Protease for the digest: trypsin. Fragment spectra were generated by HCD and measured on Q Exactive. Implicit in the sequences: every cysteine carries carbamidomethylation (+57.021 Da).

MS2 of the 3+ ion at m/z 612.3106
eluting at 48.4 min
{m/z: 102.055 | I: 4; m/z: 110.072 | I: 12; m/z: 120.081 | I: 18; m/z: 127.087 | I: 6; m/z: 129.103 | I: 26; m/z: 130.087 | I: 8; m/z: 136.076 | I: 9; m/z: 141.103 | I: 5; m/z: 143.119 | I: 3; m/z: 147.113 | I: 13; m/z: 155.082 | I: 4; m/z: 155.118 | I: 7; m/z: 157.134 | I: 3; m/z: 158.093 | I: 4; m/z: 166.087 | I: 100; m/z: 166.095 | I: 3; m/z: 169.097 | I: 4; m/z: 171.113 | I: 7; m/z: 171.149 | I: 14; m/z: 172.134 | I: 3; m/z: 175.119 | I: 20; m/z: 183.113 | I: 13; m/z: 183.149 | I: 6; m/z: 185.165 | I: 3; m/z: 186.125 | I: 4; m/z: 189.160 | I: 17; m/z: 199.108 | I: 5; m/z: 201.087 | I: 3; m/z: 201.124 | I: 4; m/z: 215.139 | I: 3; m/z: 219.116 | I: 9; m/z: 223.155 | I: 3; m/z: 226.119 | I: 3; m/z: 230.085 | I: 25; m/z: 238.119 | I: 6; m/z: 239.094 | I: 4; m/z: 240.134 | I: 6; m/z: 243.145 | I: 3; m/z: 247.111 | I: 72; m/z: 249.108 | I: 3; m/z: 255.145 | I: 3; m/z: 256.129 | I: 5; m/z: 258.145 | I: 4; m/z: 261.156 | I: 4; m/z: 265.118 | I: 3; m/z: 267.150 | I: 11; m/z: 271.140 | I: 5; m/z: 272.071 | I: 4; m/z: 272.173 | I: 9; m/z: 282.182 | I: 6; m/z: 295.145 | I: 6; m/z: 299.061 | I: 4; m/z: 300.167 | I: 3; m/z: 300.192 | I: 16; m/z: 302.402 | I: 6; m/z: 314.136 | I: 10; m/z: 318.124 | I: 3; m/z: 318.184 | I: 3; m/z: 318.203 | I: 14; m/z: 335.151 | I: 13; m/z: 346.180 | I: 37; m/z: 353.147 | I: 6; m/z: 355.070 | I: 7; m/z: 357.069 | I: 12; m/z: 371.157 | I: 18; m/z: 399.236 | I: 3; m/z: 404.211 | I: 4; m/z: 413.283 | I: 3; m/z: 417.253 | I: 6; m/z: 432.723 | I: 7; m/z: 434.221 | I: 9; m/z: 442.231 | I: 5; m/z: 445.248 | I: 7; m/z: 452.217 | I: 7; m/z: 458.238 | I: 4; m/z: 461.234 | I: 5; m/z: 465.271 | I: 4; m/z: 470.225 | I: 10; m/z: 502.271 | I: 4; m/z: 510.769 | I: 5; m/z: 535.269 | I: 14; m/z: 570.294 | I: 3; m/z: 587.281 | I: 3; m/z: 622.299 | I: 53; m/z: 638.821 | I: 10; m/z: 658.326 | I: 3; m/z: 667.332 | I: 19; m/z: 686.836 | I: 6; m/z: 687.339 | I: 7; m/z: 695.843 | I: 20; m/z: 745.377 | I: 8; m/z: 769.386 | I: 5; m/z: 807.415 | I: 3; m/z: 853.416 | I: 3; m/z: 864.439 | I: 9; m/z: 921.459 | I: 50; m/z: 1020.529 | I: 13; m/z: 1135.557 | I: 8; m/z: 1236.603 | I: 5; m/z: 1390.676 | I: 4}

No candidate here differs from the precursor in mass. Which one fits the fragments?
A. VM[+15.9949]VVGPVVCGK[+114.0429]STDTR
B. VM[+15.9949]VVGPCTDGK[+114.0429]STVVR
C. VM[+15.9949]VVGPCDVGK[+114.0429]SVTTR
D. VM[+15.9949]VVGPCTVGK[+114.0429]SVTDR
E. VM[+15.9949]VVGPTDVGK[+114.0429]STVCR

Best fit: E
Per candidate, the matched b and y ions number 10 for A, 10 for B, 10 for C, 10 for D and 21 for E.

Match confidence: 99%
Peak annotations:
127.087  GP-CO internal
155.082  GP internal
158.093  y(1)-NH3
171.113  PT-CO internal
175.119  y(1)
183.113  b(2)-CH4SO
199.108  PT internal
201.124  TV internal
219.116  a(2)
238.119  GPT-H2O internal
247.111  b(2)
256.129  GPT internal
272.173  GK[+114.0429]-CO internal
282.182  b(3)-CH4SO
300.167  GK[+114.0429] internal
314.136  PTD internal
318.124  y(2)-NH3
318.184  a(3)
335.151  y(2)
346.180  b(3)
371.157  GPTD internal
399.236  VGK[+114.0429] internal
417.253  a(4)
432.723  y(6)(2+)
434.221  y(3)
445.248  b(4)
461.234  y(7)(2+)
470.225  PTDVG internal
502.271  b(5)
510.769  y(8)(2+)
535.269  y(4)
622.299  y(5)
658.326  y(11)-H2O(2+)
667.332  y(11)(2+)
686.836  y(12)-H2O(2+)
687.339  y(12)-H2O(2+)+i
695.843  y(12)(2+)
745.377  y(13)(2+)
864.439  y(6)
921.459  y(7)
1020.529  y(8)
1135.557  y(9)
1236.603  y(10)
1390.676  y(12)